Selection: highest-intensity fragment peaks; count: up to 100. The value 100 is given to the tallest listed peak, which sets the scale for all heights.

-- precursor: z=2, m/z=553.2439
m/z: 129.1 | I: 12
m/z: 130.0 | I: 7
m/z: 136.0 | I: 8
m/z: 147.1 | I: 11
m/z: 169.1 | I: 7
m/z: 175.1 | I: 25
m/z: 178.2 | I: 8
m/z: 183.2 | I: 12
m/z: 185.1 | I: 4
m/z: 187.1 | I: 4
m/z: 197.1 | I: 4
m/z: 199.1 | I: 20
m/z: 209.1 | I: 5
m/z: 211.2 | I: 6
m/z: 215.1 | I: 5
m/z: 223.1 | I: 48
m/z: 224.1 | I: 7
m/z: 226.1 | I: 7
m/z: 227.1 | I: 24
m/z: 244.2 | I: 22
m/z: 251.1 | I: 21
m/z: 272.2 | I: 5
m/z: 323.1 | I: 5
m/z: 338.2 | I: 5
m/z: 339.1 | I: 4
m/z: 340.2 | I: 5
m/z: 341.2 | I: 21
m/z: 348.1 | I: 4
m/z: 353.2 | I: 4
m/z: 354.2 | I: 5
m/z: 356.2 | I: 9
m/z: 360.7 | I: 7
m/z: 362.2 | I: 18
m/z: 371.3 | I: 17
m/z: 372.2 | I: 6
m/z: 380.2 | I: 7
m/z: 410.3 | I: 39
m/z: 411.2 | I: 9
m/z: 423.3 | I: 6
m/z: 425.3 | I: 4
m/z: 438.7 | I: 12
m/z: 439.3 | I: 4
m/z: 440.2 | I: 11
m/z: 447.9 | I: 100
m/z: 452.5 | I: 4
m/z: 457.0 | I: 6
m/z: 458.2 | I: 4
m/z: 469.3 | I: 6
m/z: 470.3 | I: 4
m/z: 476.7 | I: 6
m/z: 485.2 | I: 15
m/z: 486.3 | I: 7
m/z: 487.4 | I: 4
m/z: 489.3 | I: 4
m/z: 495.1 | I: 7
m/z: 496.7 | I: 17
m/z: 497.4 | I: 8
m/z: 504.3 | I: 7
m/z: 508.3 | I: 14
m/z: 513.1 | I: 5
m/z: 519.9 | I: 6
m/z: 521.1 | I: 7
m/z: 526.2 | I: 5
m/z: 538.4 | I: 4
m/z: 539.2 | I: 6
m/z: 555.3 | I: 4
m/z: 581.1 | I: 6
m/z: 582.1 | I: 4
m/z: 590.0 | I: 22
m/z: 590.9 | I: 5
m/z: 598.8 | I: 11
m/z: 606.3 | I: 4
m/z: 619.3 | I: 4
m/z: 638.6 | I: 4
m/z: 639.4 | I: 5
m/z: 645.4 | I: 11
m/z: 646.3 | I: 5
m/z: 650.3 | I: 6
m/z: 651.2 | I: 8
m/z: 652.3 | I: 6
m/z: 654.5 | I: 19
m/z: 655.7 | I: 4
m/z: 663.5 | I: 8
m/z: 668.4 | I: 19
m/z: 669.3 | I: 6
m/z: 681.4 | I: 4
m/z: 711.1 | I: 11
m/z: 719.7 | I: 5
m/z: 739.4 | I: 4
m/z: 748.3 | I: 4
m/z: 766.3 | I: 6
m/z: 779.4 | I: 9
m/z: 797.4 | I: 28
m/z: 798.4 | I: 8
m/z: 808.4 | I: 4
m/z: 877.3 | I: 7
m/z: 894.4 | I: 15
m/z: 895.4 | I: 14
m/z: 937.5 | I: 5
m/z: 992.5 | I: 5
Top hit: LPEEEPS(+79.97)PK
P(correct): 99%
Calculated monoisotopic mass: 1104.4740 Da
Precursor mass error: -0.7 ppm
Intensity explained: 37%
Cleavages seen: 7 of 8
Measured neutral mass: 1104.473 Da
Stretches of unproven order: P6-S7
Identified fragments:
- y1-H2O, 129.1
- y1, 147.1
- a2, 183.2
- b2, 211.2
- y2-NH3, 227.1
- y2, 244.2
- b3, 340.2
- y4-H3PO4, 410.3
- y8-H3PO4++, 447.9
- b4, 469.3
- y8++, 496.7
- y4, 508.3
- y5-H3PO4, 539.2
- y5-H2O, 619.3
- y6-H3PO4, 668.4
- y6-H3PO4 iso1, 669.3
- y6-H2O, 748.3
- y6, 766.3
- y7-H3PO4, 797.4
- y7-H3PO4 iso1, 798.4
- y7-H2O, 877.3
- y8-H3PO4, 894.4
- y8, 992.5

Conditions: The material is from Mus musculus. Instrument of acquisition: Orbitrap Fusion Lumos. MS2 resolution: low (0.5 m/z tolerance).